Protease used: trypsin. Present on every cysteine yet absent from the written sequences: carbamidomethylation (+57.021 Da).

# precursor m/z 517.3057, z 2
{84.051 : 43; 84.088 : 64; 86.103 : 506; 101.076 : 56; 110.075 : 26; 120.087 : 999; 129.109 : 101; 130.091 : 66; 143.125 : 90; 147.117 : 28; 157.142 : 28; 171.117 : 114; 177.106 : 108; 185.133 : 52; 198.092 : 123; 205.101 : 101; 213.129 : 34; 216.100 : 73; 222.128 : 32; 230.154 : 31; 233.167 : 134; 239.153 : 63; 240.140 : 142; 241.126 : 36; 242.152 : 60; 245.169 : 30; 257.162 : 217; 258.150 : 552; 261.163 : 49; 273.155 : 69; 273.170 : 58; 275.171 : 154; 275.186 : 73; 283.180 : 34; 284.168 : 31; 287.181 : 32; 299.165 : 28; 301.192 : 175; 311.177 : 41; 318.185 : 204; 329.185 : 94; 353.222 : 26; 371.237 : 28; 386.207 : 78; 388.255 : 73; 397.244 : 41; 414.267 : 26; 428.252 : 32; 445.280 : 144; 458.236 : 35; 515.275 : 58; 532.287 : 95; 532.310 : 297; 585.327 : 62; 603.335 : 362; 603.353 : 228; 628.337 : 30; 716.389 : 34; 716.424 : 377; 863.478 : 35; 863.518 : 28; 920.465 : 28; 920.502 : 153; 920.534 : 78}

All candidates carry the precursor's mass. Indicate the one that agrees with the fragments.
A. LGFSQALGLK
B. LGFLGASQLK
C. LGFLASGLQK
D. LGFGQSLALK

Choice C, LGFLASGLQK.

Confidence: 99%
Assignments: 130.091 y1-17; 143.125 a2; 147.117 y1; 171.117 b2; 198.092 int(ASG-18); 216.100 int(ASG); 257.162 y2-18; 258.150 y2-17; 275.171 y2; 318.185 b3; 329.185 int(LASG); 371.237 y3-17; 386.207 int(SGLQ); 388.255 y3; 428.252 y4-17; 445.280 y4; 515.275 y5-17; 532.310 y5; 585.327 y6-18; 603.353 y6; 628.337 b7-18; 716.424 y7; 863.518 y8; 920.534 y9